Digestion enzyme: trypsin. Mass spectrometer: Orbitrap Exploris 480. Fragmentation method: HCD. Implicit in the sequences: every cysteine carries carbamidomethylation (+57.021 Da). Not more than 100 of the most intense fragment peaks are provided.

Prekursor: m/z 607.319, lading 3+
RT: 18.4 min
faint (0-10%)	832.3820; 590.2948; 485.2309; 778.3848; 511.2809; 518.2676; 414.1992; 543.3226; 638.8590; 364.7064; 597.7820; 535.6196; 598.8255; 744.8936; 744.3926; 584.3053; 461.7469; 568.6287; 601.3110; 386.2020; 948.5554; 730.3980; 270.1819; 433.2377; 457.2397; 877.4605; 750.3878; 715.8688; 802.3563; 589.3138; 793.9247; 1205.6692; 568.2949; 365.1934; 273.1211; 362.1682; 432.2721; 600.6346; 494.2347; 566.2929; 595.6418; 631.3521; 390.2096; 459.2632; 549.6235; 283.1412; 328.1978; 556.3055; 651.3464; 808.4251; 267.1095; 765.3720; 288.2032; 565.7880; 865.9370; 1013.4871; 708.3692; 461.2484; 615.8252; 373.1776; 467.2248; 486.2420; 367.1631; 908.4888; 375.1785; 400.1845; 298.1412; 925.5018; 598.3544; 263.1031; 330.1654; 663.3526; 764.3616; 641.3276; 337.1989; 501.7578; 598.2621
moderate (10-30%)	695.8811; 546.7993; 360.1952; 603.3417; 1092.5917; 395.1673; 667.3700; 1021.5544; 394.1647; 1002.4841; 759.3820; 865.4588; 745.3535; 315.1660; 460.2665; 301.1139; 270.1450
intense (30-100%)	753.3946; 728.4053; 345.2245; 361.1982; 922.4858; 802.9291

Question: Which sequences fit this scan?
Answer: TNVN(+0.98)GGAIAVGHPLGASGAR (prob. 0.99)

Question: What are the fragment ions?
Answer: 273.1211 internal-GASG | 298.1412 b3-NH3 | 301.1139 internal-N(+0.98)GGA | 315.1660 b3 | 364.7064 y8++ | 365.1934 internal-AVGH | 390.2096 y4 | 433.2377 y9++ | 461.2484 y5 | 461.7469 y10++ | 511.2809 y11++ | 518.2676 y6 | 535.6196 y18+++ | 546.7993 y12++ | 601.3110 precursor-H2O+++ | 603.3417 y13++ | 631.3521 y7 | 638.8590 y14++ | 667.3700 y15++ | 695.8811 y16++ | 715.8688 b16++ | 728.4053 y8 | 744.3926 y17-H2O++ | 744.8936 y17-H2O++ 13C | 750.3878 b17-H2O++ | 753.3946 y17++ | 759.3820 b17++ | 793.9247 y18-H2O++ | 802.9291 y18++ | 865.4588 y9 | 922.4858 y10 | 1021.5544 y11 | 1092.5917 y12 | 1205.6692 y13